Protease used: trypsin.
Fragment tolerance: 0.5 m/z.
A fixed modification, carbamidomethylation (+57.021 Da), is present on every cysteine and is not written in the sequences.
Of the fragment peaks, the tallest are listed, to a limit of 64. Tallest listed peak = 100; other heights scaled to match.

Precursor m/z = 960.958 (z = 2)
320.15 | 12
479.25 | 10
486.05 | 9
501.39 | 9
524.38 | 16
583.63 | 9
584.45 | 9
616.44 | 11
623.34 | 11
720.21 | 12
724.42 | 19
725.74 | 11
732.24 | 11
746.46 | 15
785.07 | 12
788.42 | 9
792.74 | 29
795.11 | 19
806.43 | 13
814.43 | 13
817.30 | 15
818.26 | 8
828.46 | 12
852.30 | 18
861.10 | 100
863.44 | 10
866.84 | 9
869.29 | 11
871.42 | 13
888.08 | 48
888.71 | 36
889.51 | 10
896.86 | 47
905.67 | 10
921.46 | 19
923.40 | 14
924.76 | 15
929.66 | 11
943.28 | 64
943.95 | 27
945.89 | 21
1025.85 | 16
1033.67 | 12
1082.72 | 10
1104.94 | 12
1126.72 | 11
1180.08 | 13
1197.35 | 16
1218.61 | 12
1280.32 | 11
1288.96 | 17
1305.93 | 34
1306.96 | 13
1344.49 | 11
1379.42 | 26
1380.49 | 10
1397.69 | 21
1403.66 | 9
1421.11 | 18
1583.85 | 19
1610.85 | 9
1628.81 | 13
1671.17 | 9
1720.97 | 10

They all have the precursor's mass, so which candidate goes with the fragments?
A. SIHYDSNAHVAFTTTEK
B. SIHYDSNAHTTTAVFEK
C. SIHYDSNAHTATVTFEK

The answer is C, SIHYDSNAHTATVTFEK.

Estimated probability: 99%
Peak assignments: 524.38 (y4), 623.34 (y5), 724.42 (y6), 896.86 (y8), 1033.67 (y9), 1218.61 (y11), 1305.93 (y12), 1583.85 (y14), 792.74 (y14^2), 1720.97 (y15), 861.10 (y15^2), 501.39 (b4), 616.44 (b5), 817.30 (b7), 888.71 (b8), 1126.72 (b10), 1397.69 (b13), 888.08 (b16^2), 1403.66 (y13-NH3), 320.15 (b3-H2O), 871.42 (b8-NH3), 1628.81 (b15-NH3), 818.26 (b7 M+1), 889.51 (b8 M+1), 1306.96 (y12 M+1)